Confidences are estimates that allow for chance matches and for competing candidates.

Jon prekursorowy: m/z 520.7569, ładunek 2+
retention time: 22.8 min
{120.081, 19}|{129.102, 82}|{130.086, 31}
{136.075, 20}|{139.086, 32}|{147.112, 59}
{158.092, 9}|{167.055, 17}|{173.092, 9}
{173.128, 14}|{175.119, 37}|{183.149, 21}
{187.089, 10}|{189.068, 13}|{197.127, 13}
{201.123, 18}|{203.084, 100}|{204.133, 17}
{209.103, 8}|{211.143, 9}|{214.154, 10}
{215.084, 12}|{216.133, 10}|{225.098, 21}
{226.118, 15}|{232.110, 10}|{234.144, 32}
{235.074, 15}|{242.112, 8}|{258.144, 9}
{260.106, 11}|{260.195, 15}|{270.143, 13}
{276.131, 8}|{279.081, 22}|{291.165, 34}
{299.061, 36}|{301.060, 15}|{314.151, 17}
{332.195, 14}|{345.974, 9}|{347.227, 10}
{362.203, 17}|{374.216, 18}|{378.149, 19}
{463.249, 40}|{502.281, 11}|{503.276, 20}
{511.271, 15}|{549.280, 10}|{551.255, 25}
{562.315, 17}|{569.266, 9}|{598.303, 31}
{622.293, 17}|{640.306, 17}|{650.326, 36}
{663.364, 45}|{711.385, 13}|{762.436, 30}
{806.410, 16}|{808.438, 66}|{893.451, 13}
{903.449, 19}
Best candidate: M[+15.9949]MVTVTASGK
Confidence in the match: 70%
Alternatives: MM[+15.9949]VTVTASGK (25%)
The fragments leave the site open.
Protein match: ER membrane protein complex subunit 1 (Emc1, Q8C7X2); Residues: 539-548; Organism: Mus musculus; Observed mass: 1039.499 Da
Peak annotations (best match): y(1)-H2O (129.10) | y(1) (147.11) | y(7) (663.36) | y(5) (463.25) | y(3) (291.17) | y(1)-NH3 (130.09) | y(8) (762.44) | b(2) (279.08) | b(3) (378.15) | b(3)-CH4SO (314.15) | y(4) (362.20) | y(2) (204.13) | y(6) (562.32) | b(2)-CH4SO (215.08)
Further peaks fit a co-eluting peptide: HSTAATALPLSHGAAR [z=3] - y(1) (175.12) | b(2) (225.10) | y(4) (374.22) | y(5) (511.27) | b(6) (569.27) | y(6) (598.30) | b(7) (640.31) | y(7) (711.39) | y(8) (808.44)

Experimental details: The sample originates from Mus musculus. Sample conditions: material: male germ cells; fraction: fraction 4. Digestion of the proteins employed trypsin. Spectra were recorded on Q Exactive HF using HCD fragmentation.